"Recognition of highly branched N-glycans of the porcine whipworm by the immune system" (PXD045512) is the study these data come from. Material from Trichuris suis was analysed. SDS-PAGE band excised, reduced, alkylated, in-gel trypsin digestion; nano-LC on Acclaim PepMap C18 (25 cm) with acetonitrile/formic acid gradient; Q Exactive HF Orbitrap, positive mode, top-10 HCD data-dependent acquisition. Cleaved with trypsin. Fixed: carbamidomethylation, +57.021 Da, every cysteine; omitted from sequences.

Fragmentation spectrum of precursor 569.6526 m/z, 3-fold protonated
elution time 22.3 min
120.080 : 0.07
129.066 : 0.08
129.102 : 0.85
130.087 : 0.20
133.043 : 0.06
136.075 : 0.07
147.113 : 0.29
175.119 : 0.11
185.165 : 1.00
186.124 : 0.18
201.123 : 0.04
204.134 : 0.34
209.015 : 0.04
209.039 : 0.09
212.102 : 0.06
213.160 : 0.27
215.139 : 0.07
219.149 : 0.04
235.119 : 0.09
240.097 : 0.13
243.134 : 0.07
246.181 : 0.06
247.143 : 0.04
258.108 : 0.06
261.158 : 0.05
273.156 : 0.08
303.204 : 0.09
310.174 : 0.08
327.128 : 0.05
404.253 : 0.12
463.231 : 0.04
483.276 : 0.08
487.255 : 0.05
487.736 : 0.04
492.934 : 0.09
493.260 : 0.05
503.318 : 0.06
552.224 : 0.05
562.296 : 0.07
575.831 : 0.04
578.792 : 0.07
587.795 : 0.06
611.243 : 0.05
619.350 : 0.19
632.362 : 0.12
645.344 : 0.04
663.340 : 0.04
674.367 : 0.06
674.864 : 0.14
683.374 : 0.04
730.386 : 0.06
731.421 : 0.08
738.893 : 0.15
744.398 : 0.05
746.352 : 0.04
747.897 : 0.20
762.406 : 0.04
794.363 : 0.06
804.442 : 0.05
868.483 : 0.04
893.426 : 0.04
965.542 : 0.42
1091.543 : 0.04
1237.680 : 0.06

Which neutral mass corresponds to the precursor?
The neutral mass is 1705.936 Da, from (m/z − 1.00728) × 3.

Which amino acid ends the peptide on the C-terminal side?
Residue: lysine (K).

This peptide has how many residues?
16 residues.

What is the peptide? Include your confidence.
  VIEQSGKPHVEVTVGK (0.99)

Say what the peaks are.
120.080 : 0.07 [?]
129.066 : 0.08 [?]
129.102 : 0.85 [y1-H2O]
130.087 : 0.20 [y1-NH3]
133.043 : 0.06 [?]
136.075 : 0.07 [?]
147.113 : 0.29 [y1]
175.119 : 0.11 [?]
185.165 : 1.00 [a2]
186.124 : 0.18 [y2-H2O]
201.123 : 0.04 [internal-VT]
204.134 : 0.34 [y2]
209.015 : 0.04 [?]
209.039 : 0.09 [?]
212.102 : 0.06 [?]
213.160 : 0.27 [b2]
215.139 : 0.07 [internal-IE-CO]
219.149 : 0.04 [?]
235.119 : 0.09 [internal-PH]
240.097 : 0.13 [internal-EQ-H2O]
243.134 : 0.07 [internal-IE]
246.181 : 0.06 [?]
247.143 : 0.04 [?]
258.108 : 0.06 [internal-EQ]
261.158 : 0.05 [?]
273.156 : 0.08 [internal-SGK]
303.204 : 0.09 [y3]
310.174 : 0.08 [?]
327.128 : 0.05 [?]
404.253 : 0.12 [y4]
463.231 : 0.04 [internal-PHVE]
483.276 : 0.08 [y9++]
487.255 : 0.05 [?]
487.736 : 0.04 [?]
492.934 : 0.09 [?]
493.260 : 0.05 [?]
503.318 : 0.06 [y5]
552.224 : 0.05 [?]
562.296 : 0.07 [internal-PHVEV]
575.831 : 0.04 [y11++]
578.792 : 0.07 [?]
587.795 : 0.06 [?]
611.243 : 0.05 [?]
619.350 : 0.19 [y12++]
632.362 : 0.12 [y6]
645.344 : 0.04 [?]
663.340 : 0.04 [?]
674.367 : 0.06 [y13-H2O++]
674.864 : 0.14 [y13-NH3++]
683.374 : 0.04 [y13++]
730.386 : 0.06 [?]
731.421 : 0.08 [y7]
738.893 : 0.15 [y14-H2O++]
744.398 : 0.05 [?]
746.352 : 0.04 [?]
747.897 : 0.20 [y14++]
762.406 : 0.04 [?]
794.363 : 0.06 [?]
804.442 : 0.05 [y15++]
868.483 : 0.04 [y8]
893.426 : 0.04 [?]
965.542 : 0.42 [y9]
1091.543 : 0.04 [?]
1237.680 : 0.06 [y12]

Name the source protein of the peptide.
Uncharacterized protein (M514_09088, A0A085N5I2), residues 603 to 618 (not unique: other genes encoding it, 1).

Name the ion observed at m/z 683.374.
m/z 683.374 is labelled y13++, which refers to the last 13 residues (QSGKPHVEVTVGK), charge 2+.